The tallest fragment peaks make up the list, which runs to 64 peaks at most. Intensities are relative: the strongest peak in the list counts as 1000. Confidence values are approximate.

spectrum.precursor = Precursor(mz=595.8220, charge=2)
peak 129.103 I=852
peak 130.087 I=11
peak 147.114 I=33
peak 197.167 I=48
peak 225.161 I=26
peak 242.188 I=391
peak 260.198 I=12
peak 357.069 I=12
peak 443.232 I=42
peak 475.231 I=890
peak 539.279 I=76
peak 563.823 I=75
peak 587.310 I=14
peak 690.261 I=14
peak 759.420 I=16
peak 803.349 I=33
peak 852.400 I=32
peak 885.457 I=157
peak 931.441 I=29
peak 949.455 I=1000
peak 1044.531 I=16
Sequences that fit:
- LKPGQM[Oxidation]EMLK, probability 0.65
- LKPGQMEM[Oxidation]LK, probability 0.35
Ion assignments (best match): 129.10: y1-H2O, 130.09: y1-NH3, 147.11: y1, 225.16: b2-NH3, 242.19: b2, 260.20: y2, 443.23: y8-CH4SO^2+, 475.23: y8^2+, 539.28: y9^2+, 563.82: p-CH4SO^2+, 587.31: p-NH3^2+, 690.26: int(PGQM[Oxidation]EM), 852.40: y7, 885.46: y8-CH4SO, 931.44: b8, 949.46: y8, 1044.53: b9

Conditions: Biological source: Homo sapiens. Digested with trypsin. Fragmentation mode: HCD.